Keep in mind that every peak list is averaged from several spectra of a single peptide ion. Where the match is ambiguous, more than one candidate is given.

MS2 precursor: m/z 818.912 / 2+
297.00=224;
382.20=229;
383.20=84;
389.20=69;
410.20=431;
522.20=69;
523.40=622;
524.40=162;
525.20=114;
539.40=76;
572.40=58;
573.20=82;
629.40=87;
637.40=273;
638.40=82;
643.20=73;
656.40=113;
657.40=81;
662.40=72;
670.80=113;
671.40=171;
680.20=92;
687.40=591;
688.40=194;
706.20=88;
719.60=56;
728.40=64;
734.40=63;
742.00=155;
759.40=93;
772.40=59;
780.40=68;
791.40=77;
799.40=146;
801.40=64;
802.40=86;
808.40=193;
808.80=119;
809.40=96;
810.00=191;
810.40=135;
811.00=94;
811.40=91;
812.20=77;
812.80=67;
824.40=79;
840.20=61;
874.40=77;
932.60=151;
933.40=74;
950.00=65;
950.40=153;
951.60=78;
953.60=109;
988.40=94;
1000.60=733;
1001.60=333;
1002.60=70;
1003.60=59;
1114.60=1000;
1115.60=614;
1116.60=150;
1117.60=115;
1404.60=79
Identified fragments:
ion	m/z
y5	572.40
y6 +D	687.40
y9 +PSE	1000.60
y10 +N	1114.60
y12++ +II	670.80
b3 +Q(-17.03)GQ	297.00
b4 +I	410.20
b5 +I	523.40
b6 +N	637.40
b7 +P	734.40
b9 +SE	950.40
y7-NH3	799.40
b9-H2O	932.60
a4	382.20
precursor-H2O++	810.00
b5 iso1	524.40
b6 iso1	638.40
y6 iso1	688.40
b9 iso1	951.60
y9 iso1	1001.60
y10 iso1	1115.60
Assignment: Q(-17.03)GQIINPSEDPQLSK
Match confidence: 99%
Chemical formula: C70H113N19O26
Calculated mass: 1635.8104 Da
Share of listed intensity explained: 62%
Bonds covered: 7 of 14

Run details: The sample originates from Danio rerio. Fragmentation = CID. Low-resolution MS/MS; allow 0.5 m/z on fragment masses.